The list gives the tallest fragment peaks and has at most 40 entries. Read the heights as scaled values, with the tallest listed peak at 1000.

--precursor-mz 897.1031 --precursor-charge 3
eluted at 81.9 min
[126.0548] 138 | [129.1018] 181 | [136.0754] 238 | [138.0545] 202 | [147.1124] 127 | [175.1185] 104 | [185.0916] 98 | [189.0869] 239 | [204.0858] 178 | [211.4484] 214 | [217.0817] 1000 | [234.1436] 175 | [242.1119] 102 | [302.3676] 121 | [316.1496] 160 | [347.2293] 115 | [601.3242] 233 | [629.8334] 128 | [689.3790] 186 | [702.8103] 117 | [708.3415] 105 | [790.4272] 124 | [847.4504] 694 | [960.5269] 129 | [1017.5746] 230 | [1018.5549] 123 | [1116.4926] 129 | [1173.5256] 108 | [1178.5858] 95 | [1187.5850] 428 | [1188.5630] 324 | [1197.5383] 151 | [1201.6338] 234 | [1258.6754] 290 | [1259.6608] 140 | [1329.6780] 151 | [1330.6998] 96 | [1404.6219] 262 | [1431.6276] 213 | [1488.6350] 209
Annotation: 129.1018 = y_1-H2O, 136.0754 = immonium Y, 147.1124 = y_1, 185.0916 = int(PS), 189.0869 = a_2, 217.0817 = b_2, 234.1436 = y_2, 242.1119 = int(GPS), 316.1496 = b_3, 347.2293 = y_3, 601.3242 = y_13++, 629.8334 = y_14++, 689.3790 = y_7, 708.3415 = int(PERPNN), 790.4272 = y_8, 847.4504 = y_9, 960.5269 = y_10, 1017.5746 = y_11, 1178.5858 = y_23-H2O++, 1187.5850 = y_23++, 1197.5383 = b_10, 1201.6338 = y_13, 1258.6754 = y_14, 1259.6608 = y_14 iso1, 1329.6780 = y_15, 1330.6998 = y_15 iso1, 1431.6276 = b_12, 1488.6350 = b_13
Likeliest peptide: SEVPERPNNC(+71.04)YAGPSGLGTGGLDISK
Reliability: leaning
Precursor neutral mass: 2688.287 Da

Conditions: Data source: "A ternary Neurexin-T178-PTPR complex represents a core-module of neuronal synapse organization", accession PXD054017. Species listed for the study: Mus musculus and Rattus norvegicus. Sample details: material: brain membrane fraction; treatment: none (input membranes); method: Q Exactive HF-X, HCD top25. Proteins were subjected to digestion with trypsin. Fragmentation technique: HCD.